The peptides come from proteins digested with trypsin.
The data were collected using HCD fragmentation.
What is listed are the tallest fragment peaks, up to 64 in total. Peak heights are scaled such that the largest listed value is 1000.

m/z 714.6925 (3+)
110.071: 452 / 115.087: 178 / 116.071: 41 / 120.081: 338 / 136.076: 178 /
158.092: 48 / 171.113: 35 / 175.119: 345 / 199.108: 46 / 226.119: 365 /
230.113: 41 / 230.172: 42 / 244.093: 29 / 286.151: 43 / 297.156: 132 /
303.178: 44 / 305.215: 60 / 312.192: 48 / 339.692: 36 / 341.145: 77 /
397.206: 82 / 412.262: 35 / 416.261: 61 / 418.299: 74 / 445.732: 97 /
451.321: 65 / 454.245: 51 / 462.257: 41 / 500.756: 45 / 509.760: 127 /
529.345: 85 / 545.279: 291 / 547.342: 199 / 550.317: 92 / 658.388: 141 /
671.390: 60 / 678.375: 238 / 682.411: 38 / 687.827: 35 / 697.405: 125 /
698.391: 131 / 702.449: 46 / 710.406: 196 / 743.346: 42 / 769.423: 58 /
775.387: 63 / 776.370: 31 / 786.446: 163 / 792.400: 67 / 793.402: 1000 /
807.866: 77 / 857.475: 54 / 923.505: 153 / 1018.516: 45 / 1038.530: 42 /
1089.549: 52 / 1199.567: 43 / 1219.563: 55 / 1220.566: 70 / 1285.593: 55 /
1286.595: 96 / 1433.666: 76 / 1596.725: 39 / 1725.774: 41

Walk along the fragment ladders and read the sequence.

The neutral mass of the precursor (m/z 714.6925, 3+) is 2141.056 Da.

y series read C-terminus first; origin at water plus a proton (19.018):
y1 175.119: +156.101 = R
y2 303.178: +128.059 = Q
y3 416.261: +113.083 = L/I
y4 529.345: +113.084 = L/I
y5 658.388: +129.043 = E
y6 786.446: +128.058 = Q
y7 923.505: +137.059 = H
y8 1038.530: +115.025 = D
y10 1285.593: +247.063 = a gap that fits C(+57.02) + S (order open)
The whole peptide (MH+) lies 856.47 above the last y ion, matching residues left unassigned

b series from the N-terminal end, starting value H+ (1.007):
b1 418.299: +417.292 = L/I with the terminal +304.21
b2 547.342: +129.043 = E
b3 710.406: +163.064 = Y
b4 857.475: +147.069 = F
b? 1219.563: +362.088 = residues left unassigned

Partial sequence: (+304.21)-LEYF<247.063>DHQELLQR. Any L could be I.

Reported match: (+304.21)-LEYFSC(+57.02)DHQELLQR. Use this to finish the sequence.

Gap 247.063 -> SC(+57.02) (247.063)
Total: 2141.054 Da calculated, 2141.056 Da from the precursor.

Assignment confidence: 0.99
Explained peaks: 175.119 [y1] | 303.178 [y2] | 416.261 [y3] | 529.345 [y4] | 658.388 [y5] | 786.446 [y6] | 923.505 [y7] | 462.257 [y7^2] | 1038.530 [y8] | 1285.593 [y10] | 418.299 [b1] | 547.342 [b2] | 710.406 [b3] | 857.475 [b4] | 1219.563 [b7] | 158.092 [y1-17] | 286.151 [y2-17] | 769.423 [y6-17] | 682.411 [a3] | 110.071 [H immonium] | 120.081 [F immonium] | 136.076 [Y immonium] | 305.215 [tag ion] | 1220.566 [b7 13C]